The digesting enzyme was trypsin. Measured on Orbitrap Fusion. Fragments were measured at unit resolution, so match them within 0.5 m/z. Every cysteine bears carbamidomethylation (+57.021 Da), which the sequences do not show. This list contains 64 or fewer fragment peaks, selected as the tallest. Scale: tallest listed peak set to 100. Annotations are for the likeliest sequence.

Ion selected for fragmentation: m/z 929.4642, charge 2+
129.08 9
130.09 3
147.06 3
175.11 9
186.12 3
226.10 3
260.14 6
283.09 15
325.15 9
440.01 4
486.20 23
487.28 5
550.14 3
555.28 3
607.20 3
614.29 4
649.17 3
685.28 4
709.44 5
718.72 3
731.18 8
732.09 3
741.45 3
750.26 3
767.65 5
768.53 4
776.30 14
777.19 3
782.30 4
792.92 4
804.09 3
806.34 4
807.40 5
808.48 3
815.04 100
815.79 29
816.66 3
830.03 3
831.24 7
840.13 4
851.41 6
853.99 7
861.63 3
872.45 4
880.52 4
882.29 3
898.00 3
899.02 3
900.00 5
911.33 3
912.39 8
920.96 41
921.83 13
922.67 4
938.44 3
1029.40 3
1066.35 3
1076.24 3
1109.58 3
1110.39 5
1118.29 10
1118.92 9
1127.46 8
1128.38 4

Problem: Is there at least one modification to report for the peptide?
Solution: None.

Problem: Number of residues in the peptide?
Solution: A total of 16 residues.

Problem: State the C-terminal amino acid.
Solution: Arginine, written R.

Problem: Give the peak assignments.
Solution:
- y1 +R, 175.11
- y7, 782.30
- y10 +VFV, 1127.46
- y14^2+, 815.04
- b6, 731.18
- y10-H2O, 1109.58
- b6 isotope, 732.09
- y10 isotope, 1128.38

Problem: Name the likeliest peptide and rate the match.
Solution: NDTREDVFVHQSAIAR
Reliability: 99%

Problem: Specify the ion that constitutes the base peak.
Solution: It is y14^2+ at m/z 815.04: the last 14 residues (TREDVFVHQSAIAR), charge 2+.